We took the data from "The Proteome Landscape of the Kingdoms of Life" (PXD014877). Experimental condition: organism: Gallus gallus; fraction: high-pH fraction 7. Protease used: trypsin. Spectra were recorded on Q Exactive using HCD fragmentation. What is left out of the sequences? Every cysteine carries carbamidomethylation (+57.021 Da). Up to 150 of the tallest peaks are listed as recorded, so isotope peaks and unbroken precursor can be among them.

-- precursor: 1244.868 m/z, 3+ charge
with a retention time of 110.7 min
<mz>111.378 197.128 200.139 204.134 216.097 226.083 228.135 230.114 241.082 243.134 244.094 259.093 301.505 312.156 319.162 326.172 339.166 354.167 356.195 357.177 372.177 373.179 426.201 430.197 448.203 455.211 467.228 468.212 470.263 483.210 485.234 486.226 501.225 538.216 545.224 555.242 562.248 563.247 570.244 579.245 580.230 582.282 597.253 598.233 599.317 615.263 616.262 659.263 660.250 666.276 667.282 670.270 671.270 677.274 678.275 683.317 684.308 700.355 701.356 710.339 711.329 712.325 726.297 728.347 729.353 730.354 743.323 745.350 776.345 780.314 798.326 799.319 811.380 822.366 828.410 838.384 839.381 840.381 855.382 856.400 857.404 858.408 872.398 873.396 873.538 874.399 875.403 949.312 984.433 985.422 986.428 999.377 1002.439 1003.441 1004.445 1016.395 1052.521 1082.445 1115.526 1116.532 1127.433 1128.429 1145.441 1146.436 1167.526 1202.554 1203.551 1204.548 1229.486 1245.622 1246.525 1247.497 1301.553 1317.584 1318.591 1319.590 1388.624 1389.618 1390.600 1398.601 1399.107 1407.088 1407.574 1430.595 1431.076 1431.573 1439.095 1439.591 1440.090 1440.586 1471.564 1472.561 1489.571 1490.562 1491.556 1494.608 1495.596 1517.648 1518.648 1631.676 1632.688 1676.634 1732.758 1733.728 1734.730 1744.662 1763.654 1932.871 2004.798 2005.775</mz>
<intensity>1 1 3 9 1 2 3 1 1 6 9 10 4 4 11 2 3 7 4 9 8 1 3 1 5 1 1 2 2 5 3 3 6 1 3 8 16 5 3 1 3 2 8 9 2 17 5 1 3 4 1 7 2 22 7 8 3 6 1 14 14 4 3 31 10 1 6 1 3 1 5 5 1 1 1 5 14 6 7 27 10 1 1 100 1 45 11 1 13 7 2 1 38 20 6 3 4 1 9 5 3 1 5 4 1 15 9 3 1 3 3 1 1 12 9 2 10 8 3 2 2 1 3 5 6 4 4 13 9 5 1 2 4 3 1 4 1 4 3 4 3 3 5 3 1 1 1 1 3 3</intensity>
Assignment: EEIENIQPVDNEQDM[+15.9949]AETNEADSIEPVDNEN[+0.9840]GK
Est. probability: 0.99
Runners-up: none
Explained intensity: 80% | Measured neutral mass: 3731.582 Da | Order not shown by the fragments: P8-V9, D10-E17, T18-N19, G32-K33
What each peak is:
  873.396 y8
  874.399 y8 isotope
  1002.439 y9
  728.347 b6
  856.400 b7
  677.274 y6
  1003.441 y9 isotope
  615.263 b5
  562.248 y5
  1202.554 y11
  710.339 b6-H2O
  839.381 b7-NH3
  984.433 y9-H2O
  1439.591 y26++ isotope
  1317.584 y12
  319.162 y3
  875.403 y8 2nd isotope
  729.353 b6 isotope
  259.093 b2
  1388.624 y13
  857.404 b7 isotope
  357.177 internal-IEN
  598.233 b5-NH3
  1318.591 y12 isotope
  1203.551 y11 isotope
  204.134 y2
  1440.090 y26++ 2nd isotope
  1115.526 y10
  244.094 internal-EN
  597.253 b5-H2O
  372.177 b3
  1389.618 y13 isotope
  555.242 internal-PVDNE
  855.382 y8-H2O
  985.422 y9-NH3
  678.275 y6 isotope
  354.167 b3-H2O
  670.270 internal-PVDNEN[+0.9840]
  700.355 a6
  1004.445 y9 2nd isotope
  501.225 b4
  840.381 b7-NH3 isotope
  243.134 internal-EI
  1732.758 y16
  616.262 b5 isotope
  1430.595 y26-NH3++
  563.247 y5 isotope
  483.210 b4-H2O
  1440.586 y26++ 3rd isotope
  1116.532 y10 isotope
  448.203 y4
  356.195 internal-NIQ
  1439.095 y26++
  1517.648 y14
  1052.521 b9
  312.156 internal-PVD
  1494.608 y27-NH3++
  776.345 y7
  339.166 internal-IEN-H2O
  426.201 internal-PVDN
  228.135 internal-NI
  200.139 internal-NI-CO
  660.250 y6-NH3
  545.224 y5-NH3
  1204.548 y11 2nd isotope
  485.234 internal-ENIQ
  1518.648 y14 isotope
  470.263 internal-IENI
  226.083 internal-EN-H2O
  326.172 internal-EPV
  1319.590 y12 2nd isotope
  986.428 y9-NH3 isotope
  671.270 internal-PVDNEN[+0.9840] isotope
  241.082 b2-H2O
  828.410 a7
  373.179 b3 isotope
  730.354 b6 2nd isotope
  197.128 internal-PV
  701.356 a6 isotope
  659.263 y6-H2O
  430.197 y4-H2O
  858.408 b7 2nd isotope
  216.097 internal-TN